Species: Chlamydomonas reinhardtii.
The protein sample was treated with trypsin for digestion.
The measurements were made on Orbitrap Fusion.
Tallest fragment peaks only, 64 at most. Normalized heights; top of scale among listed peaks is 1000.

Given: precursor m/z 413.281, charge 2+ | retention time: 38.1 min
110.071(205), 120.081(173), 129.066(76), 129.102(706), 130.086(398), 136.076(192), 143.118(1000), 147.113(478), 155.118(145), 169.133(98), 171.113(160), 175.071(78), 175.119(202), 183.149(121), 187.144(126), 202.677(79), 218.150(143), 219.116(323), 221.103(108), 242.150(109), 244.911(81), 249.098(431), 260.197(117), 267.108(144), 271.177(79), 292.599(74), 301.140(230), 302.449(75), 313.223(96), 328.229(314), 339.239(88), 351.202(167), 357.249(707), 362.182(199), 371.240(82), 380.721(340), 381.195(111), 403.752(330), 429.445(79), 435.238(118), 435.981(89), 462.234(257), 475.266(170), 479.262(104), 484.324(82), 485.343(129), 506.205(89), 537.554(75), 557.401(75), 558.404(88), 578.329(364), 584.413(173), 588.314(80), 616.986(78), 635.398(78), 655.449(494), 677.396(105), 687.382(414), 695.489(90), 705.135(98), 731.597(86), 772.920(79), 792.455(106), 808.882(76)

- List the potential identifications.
  GLAVKPIK
Posterior probability: 0.99
Not ruled out: none in contention

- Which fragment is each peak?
  y1 +K (147.11) | y2 +I (260.20) | y3 +P (357.25) | y4 +K (485.34) | y5 +V (584.41) | y6 +A (655.45) | y6²⁺ (328.23) | b2 +GL (171.11) | b3 +A (242.15) | y1-H2O (129.10) | y1-NH3 (130.09) | y3-H2O (339.24) | a2 (143.12)

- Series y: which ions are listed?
  y1, y2, y3, y4, y5 and y6.

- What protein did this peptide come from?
  procollagen-proline 4-dioxygenase (CHLRE_03g160200v5, A8J7D3), residues 199 to 206.